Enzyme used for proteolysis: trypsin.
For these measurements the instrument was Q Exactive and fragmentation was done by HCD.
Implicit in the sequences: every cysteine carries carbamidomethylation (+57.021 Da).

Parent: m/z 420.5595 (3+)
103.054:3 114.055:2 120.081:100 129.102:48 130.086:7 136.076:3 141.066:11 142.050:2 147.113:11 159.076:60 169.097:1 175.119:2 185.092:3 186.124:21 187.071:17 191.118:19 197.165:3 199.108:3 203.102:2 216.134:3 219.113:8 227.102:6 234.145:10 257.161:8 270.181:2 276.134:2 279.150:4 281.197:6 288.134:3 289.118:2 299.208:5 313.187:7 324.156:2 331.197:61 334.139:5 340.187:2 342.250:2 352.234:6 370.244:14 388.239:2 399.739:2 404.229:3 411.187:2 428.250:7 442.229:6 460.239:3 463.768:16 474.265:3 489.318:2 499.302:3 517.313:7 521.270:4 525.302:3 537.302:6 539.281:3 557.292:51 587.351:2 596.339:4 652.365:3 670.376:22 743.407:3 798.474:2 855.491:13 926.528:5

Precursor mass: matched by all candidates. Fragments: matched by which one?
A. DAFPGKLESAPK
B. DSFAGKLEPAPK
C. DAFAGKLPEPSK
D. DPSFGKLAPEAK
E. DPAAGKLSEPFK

Option C, DAFAGKLPEPSK. Matched ions (b and y): 7 for A, 2 for B, 16 for C, 2 for D and 2 for E.

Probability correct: 99%
Marked peaks:
- 120.081: imm F
- 129.102: y1-H2O
- 130.086: y1-NH3
- 147.113: y1
- 159.076: a2
- 185.092: int. PS
- 186.124: int. GK
- 187.071: b2
- 191.118: int. AF-CO
- 199.108: int. PE-CO
- 216.134: y2-H2O
- 219.113: int. AF
- 227.102: int. PE
- 234.145: y2
- 257.161: int. AGK
- 276.134: int. FAG
- 279.150: y5^2
- 299.208: int. GKL
- 313.187: y3-H2O
- 324.156: int. PEP
- 331.197: y3
- 334.139: b3
- 340.187: int. LPE
- 370.244: int. AGKL
- 399.739: y7^2
- 404.229: int. FAGK
- 411.187: int. PEPS
- 428.250: y8^2
- 442.229: y4-H2O
- 460.239: y4
- 463.768: y9^2
- 537.302: y10^2
- 539.281: y5-H2O
- 557.292: y5
- 652.365: y6-H2O
- 670.376: y6
- 798.474: y7
- 855.491: y8
- 926.528: y9